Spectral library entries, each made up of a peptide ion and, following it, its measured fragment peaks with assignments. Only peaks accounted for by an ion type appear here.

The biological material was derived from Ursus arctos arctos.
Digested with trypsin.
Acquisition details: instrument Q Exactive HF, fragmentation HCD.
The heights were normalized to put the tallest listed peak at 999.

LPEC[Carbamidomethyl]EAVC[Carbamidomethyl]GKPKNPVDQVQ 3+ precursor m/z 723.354
183.149	483	a2
211.144	363	b2
229.119	207	y2-NH3
246.145	999	y2
312.156	293	internal PVD
340.191	409	b3
343.163	205	internal VDQ
346.156	263	internal C[Carbamidomethyl]GK
356.193	201	y3-H2O
361.118	392	internal C[Carbamidomethyl]EA
374.203	147	y3
387.135	658	internal PEC[Carbamidomethyl]
440.217	269	internal PVDQ
460.189	200	internal C[Carbamidomethyl]EAV
490.164	154	internal EC[Carbamidomethyl]EA
500.219	219	b4
516.176	539	internal PEC[Carbamidomethyl]E
539.280	209	internal PVDQV
587.213	938	internal PEC[Carbamidomethyl]EA
629.260	416	b5
651.351	348	internal PKNPVD
672.309	207	a6
685.349	514	y6
686.281	868	internal PEC[Carbamidomethyl]EAV
700.298	933	b6
742.353	288	b13^2+
771.376	355	a7
799.370	802	b7
826.405	162	y15-NH3^2+
840.419	338	b15^2+
897.926	470	b16^2+
906.433	258	y16-NH3^2+
959.391	178	b8
961.961	647	b17^2+
1011.497	267	b18^2+
1024.546	554	y9
1144.522	315	b10
1209.664	139	y11
1369.665	191	b12
Assignment confidence: 95%